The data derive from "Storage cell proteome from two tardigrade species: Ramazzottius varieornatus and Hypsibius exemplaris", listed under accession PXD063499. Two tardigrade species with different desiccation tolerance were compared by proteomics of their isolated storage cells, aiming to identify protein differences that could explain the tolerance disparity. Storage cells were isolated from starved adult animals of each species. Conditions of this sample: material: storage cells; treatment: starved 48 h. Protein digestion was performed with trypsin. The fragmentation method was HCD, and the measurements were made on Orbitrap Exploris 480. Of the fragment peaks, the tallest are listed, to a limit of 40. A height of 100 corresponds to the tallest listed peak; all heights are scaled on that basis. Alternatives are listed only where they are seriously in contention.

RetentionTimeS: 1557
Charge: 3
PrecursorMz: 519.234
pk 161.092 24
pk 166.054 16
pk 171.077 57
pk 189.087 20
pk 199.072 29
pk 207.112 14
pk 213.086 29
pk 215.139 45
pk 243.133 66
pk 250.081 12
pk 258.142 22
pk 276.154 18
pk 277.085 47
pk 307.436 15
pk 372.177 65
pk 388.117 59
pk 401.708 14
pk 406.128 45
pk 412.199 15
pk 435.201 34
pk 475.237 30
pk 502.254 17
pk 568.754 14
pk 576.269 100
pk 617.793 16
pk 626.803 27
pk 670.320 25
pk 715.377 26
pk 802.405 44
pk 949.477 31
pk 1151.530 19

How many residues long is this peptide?
Its length is 14 residues.

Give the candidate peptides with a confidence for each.
ESSTN[Deamidated]SFSGRPEEK (prob. 0.95)

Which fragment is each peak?
276.154 is y2 | 502.254 is y4 | 715.377 is y6 | 802.405 is y7 | 401.708 is y7(2+) | 949.477 is y8 | 475.237 is y8(2+) | 1151.530 is y10 | 576.269 is y10(2+) | 626.803 is y11(2+) | 670.320 is y12(2+) | 258.142 is y2-H2O | 617.793 is y11-H2O(2+) | 199.072 is b2-H2O | 189.087 is a2